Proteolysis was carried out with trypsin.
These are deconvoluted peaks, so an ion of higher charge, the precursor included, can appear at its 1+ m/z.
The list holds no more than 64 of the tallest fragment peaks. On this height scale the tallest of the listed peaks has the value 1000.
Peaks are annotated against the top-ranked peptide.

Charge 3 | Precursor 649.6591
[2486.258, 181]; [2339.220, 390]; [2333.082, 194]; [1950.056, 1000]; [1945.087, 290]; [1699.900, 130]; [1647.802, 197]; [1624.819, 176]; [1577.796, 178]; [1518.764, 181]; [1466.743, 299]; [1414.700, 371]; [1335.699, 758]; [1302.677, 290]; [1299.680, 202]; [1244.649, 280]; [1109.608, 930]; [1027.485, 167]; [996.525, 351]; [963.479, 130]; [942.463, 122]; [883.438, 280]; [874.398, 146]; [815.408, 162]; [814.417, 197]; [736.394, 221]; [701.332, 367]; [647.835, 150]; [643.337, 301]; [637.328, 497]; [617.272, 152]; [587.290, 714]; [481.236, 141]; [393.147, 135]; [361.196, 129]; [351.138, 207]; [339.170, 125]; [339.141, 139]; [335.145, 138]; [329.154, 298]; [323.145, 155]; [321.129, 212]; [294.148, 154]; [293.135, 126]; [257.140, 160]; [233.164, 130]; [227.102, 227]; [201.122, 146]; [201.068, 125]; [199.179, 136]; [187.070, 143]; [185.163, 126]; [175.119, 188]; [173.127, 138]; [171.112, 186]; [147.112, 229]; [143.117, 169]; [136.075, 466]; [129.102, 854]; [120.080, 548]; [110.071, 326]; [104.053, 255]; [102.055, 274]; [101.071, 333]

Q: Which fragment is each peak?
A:
175.119,y1
361.196,y2
587.290,y4
294.148,y4++
701.332,y5
814.417,y6
942.463,y7
1518.764,y12
1647.802,y13
187.070,b2
815.408,y13-H2O++
874.398,b8-H2O
102.055,a1
101.071,immonium Q
136.075,immonium Y

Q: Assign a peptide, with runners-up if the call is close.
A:
* EGLEDKYGLQLNPEWR (0.99)

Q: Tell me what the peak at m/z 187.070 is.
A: The annotation at m/z 187.070 is b2, which stands for the first 2 residues (EG), charge 1+.

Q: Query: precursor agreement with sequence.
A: The m/z should be 649.6584 in theory, so the error is +1.1 ppm.

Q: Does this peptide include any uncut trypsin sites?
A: 1 altogether: after K6.